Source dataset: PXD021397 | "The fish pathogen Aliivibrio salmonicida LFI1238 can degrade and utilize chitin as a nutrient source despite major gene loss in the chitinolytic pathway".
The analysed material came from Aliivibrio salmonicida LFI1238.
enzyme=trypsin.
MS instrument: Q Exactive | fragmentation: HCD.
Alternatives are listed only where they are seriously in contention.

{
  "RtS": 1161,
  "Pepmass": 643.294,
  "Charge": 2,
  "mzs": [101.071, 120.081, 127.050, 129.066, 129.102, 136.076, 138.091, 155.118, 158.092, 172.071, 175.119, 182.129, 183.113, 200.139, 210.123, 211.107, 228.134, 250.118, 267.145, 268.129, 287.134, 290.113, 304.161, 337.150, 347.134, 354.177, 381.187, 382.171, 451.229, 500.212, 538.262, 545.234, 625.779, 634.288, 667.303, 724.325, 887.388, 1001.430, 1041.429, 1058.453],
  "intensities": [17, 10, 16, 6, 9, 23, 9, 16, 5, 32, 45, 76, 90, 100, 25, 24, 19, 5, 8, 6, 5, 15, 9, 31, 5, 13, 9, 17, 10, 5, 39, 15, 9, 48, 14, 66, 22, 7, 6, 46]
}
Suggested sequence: QVGNYGESFER
Confidence: 0.99
Molecular formula: C55H80N16O20; Calculated monoisotopic mass: 1284.5735 Da; Matched intensity: 67%; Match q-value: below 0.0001; Protein match: General L-amino acid-binding periplasmic protein (aapJ, B6EHS9); Measured neutral mass: 1284.573 Da; Stretches of unproven order: Q1-V2
What each peak is:
mz,ion
200.14,a(2)
724.33,y(6)
634.29,prec-H2O^2
1058.45,y(9)
175.12,y(1)
538.26,y(4)
172.07,int(GN)
210.12,b(2)-H2O
211.11,b(2)-NH3
136.08,immonium Y
887.39,y(7)
228.13,b(2)
101.07,a(1)
382.17,b(4)-NH3
545.23,b(5)-NH3
667.30,y(5)
120.08,immonium F
451.23,y(3)
304.16,y(2)
381.19,b(4)-H2O
267.15,b(3)-H2O
1001.43,y(8)
1041.43,y(9)-NH3
268.13,b(3)-NH3
158.09,y(1)-NH3
287.13,y(2)-NH3